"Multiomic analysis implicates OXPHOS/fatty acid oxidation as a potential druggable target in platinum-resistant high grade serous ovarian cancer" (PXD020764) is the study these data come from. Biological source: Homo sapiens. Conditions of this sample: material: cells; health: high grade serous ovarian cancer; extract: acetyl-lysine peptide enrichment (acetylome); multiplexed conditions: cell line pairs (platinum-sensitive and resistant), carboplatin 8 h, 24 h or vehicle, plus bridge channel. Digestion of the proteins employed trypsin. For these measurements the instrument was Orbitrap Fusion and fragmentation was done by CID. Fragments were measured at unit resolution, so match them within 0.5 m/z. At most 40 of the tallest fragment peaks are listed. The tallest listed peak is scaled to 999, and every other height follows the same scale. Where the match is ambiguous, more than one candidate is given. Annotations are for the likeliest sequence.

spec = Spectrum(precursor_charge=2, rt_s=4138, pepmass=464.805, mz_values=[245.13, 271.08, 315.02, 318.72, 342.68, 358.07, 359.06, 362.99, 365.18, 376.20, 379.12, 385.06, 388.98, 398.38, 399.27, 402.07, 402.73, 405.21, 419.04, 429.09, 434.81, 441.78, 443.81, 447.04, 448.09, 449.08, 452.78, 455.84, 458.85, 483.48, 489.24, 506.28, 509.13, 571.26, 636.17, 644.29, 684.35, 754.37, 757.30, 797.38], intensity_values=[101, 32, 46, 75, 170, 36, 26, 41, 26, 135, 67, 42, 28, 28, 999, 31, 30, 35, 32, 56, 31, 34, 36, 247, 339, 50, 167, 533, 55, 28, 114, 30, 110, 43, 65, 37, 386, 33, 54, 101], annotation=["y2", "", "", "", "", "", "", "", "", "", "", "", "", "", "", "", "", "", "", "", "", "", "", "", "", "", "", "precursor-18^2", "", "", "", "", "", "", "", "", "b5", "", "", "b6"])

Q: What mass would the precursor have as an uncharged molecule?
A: Result 927.595 Da; calc: (m/z − 1.00728) × 2.

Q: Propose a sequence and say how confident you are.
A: [TMT6plex]-QAAAIIL
P(correct): 0.90
Runners-up: [TMT6plex]-QAAALLL, 0.05

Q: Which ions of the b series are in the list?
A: b5 and b6.

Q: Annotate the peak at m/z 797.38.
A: m/z 797.38 represents b6, namely the first 6 residues (QAAAII), charge 1+.